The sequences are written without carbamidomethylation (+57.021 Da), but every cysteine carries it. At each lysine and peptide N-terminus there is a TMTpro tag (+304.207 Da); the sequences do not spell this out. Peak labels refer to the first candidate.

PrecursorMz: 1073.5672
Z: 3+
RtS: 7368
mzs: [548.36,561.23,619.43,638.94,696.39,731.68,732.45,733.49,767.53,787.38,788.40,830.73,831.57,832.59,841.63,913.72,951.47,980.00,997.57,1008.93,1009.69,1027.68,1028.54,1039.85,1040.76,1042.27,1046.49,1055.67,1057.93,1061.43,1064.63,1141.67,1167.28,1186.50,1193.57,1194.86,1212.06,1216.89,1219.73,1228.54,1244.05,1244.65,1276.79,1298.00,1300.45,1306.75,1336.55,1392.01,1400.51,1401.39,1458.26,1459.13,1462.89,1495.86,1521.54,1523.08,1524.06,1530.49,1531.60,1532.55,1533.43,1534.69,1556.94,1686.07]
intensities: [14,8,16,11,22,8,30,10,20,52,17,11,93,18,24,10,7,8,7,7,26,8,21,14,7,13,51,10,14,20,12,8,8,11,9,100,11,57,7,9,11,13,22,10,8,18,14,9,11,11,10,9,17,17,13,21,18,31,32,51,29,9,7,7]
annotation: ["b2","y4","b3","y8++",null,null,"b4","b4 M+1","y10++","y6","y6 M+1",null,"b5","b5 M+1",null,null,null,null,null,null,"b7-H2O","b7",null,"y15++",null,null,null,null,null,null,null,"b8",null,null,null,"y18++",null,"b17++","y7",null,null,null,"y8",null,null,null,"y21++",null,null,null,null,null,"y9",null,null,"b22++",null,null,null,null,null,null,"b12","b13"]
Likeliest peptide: NEALVPVNSSLQEAWGKPEEEQR
Certainty: 99%
Modifications: only the fixed ones
Calculated mass: 3217.6865 Da
Precursor mass error: -2.1 ppm
Matched intensity: 49%
Bond coverage: 14 of 22
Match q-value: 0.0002
Protein: FYVE and coiled-coil domain-containing protein 1 (FYCO1, Q9BQS8)
Taxon: Homo sapiens
Order not shown by the fragments: N1-E2, P6-V7, S9-Q12, P18-E19, E20-Q22

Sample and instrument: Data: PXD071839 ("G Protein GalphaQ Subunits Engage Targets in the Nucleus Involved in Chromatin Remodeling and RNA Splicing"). The biological source of the sample is Homo sapiens. Sample details: strain: HEK293A; material: cells; extract: streptavidin pulldown of biotinylated proteins; multiplexed conditions: Galphaq(Q209L)-TurboID, Galphaq(wild type)-TurboID, TurboID-CaaX control. Cleaved with trypsin. MS instrument: Orbitrap Fusion | fragmentation: CID. MS2 resolution: low (0.5 m/z tolerance).